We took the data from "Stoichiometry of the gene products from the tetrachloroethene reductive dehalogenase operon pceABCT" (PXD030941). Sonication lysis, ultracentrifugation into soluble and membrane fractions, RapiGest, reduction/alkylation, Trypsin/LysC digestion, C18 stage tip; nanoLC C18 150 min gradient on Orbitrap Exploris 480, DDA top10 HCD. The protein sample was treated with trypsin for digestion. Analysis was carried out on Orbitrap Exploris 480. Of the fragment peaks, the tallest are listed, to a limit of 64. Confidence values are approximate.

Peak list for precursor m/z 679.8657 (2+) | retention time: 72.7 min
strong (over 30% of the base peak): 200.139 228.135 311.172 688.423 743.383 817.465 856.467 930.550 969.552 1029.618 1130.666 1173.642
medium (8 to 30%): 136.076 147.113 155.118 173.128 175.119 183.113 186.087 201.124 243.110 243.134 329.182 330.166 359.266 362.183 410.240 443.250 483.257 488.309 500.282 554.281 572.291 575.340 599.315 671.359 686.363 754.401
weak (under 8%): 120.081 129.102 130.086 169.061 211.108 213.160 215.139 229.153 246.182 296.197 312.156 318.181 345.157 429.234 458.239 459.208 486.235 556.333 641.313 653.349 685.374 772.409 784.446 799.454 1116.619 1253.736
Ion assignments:
175.119,y1+ +R
500.282,y4+ +PLD
686.363,y5+ +W
743.383,y6+ +G
856.467,y7+ +L
969.552,y8+ +I
1116.619,y9+ +F
1173.642,y10+ +G
186.087,b2+ +GQ
243.110,b3+ +G
483.257,y4-NH3+
169.061,b2-NH3+
486.235,b5-NH3+
599.315,b6-NH3+
318.181,internal-GFI
120.081,immonium F
Proposed sequence: GQGFILGWPLDR
Certainty: 0.99
PTMs: none | Molecular formula: C64H95N17O16 | Theoretical neutral mass: 1357.7143 Da | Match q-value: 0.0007 | Observed mass: 1357.717 Da | Order taken from the database: G1-Q2, P9-D11
Likely also present: NLTVLELSELVK (2+, m/z 679.40): y1+ 147.113, b2+ 228.135, y2+ 246.182, b3+ 329.182, y3+ 359.266, y4+ 488.309, y5+ 575.340, y6+ 688.423, y7+ 817.465, y8+ 930.550, y9+ 1029.618, y10+ 1130.666